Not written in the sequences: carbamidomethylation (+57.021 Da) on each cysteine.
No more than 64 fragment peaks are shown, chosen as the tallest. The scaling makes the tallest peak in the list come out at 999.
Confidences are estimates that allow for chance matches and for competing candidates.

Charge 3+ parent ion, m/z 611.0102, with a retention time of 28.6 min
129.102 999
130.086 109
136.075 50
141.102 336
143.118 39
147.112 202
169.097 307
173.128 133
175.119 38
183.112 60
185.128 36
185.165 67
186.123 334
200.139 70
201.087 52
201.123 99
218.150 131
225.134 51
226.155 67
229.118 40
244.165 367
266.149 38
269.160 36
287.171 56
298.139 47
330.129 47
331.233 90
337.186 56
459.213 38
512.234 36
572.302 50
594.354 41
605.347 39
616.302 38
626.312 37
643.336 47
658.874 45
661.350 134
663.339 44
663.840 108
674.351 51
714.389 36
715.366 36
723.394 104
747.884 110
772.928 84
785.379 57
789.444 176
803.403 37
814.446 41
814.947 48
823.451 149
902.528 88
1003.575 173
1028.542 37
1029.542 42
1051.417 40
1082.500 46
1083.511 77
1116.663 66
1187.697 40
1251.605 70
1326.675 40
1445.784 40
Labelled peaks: 129.102 y1-H2O, 130.086 y1-NH3, 147.112 y1, 169.097 b2-NH3, 185.128 int. AL, 186.123 b2, 200.139 y2-H2O, 201.087 int. EA, 201.123 y2-NH3, 218.150 y2, 229.118 int. VE, 269.160 b3-H2O, 287.171 b3, 330.129 int. EEA, 331.233 y3, 594.354 y11 2+, 626.312 b6-H2O, 643.336 y6-H2O, 658.874 y12 2+, 661.350 y6, 714.389 y13-H2O 2+, 715.366 b7, 723.394 y13 2+, 772.928 y14 2+, 789.444 y7, 814.446 y15-H2O 2+, 814.947 y15-H2O 2+ M+1, 823.451 y15 2+, 902.528 y8, 1003.575 y9, 1116.663 y10, 1187.697 y11, 1445.784 y13
Proposed peptide: GKTVEEALTIKNTDIAK (secure, 99%)
Chemical formula: C79H139N21O28 | Monoisotopic mass: 1830.0098 Da | Error: -0.6 ppm | Matched intensity: 63% | Cleavages seen: 13 of 16 | Taxon: Homo sapiens

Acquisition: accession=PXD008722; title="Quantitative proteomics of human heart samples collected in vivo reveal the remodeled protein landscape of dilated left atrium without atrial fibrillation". Sampled organism(s): Homo sapiens. Experimental condition: material: right atrium biopsy; clinical group: mitral valve regurgitation; fraction: 11. The peptides come from proteins digested with trypsin. Spectra were acquired by HCD fragmentation; the instrument was Q Exactive.